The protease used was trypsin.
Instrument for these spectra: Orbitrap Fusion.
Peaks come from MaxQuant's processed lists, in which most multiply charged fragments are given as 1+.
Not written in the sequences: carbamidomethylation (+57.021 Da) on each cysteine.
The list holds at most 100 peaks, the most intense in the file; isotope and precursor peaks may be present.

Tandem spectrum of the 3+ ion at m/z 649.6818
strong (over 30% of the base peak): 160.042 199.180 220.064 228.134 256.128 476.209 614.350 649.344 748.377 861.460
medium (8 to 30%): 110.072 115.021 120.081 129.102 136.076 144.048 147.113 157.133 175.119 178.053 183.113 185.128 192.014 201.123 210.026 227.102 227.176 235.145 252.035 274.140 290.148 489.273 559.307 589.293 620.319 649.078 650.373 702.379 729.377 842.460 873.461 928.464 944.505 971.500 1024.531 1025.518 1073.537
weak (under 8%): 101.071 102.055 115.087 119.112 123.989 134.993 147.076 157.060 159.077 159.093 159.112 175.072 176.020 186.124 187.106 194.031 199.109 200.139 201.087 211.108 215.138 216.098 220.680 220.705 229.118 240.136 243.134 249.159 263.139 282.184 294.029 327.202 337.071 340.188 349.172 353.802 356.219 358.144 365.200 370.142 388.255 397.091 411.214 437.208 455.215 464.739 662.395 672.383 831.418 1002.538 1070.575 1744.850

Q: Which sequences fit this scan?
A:
1) ALLNHLKDNPEILGEDR [0.99]

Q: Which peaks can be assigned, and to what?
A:
  102.055 immonium E
  110.072 immonium H
  157.133 a2
  175.119 y1
  185.128 b2
  290.148 y2
  464.739 y8++
  476.209 y4
  589.293 y5
  662.395 b6
  702.379 y6
  831.418 y7
  928.464 y8
  1002.538 b9-NH3

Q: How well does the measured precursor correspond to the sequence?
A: Since the calculated m/z is 649.6813, the error works out to +0.7 ppm.

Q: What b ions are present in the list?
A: b2 and b6.

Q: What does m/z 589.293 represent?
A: For m/z 589.293, the assignment is y5: the last 5 residues (LGEDR), charge 1+.